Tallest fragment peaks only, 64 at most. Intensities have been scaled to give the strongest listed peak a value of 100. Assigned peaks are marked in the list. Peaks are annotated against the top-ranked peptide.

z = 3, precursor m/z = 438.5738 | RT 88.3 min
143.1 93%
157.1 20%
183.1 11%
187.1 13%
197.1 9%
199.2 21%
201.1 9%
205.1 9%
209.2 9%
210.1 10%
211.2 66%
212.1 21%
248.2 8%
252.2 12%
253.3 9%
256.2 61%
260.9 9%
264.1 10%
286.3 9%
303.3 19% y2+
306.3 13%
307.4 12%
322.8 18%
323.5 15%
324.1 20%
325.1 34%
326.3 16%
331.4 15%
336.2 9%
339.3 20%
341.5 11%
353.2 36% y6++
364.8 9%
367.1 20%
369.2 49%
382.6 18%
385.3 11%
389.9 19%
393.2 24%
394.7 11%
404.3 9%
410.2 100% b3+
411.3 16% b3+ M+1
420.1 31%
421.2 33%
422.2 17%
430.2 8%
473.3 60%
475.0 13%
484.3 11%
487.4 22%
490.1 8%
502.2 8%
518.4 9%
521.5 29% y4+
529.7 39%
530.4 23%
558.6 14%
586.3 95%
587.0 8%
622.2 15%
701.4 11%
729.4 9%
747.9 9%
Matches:
#1 FFDKALAFAQR (confidence 0.85)
Elemental formula: C63H92N16O15 | Precursor error: +5.1 ppm | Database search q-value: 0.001 | Source protein: Quinate/shikimate dehydrogenase (ydiB, Q8X5Y4) | Taxon: Escherichia coli

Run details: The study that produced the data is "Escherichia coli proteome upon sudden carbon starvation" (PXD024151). organism=Escherichia coli. Sample conditions: material: cells. Cleavage enzyme: trypsin. Fragmentation: CID; instrument: LTQ Orbitrap Elite. Fragment masses are of low resolution, good to about 0.5 m/z.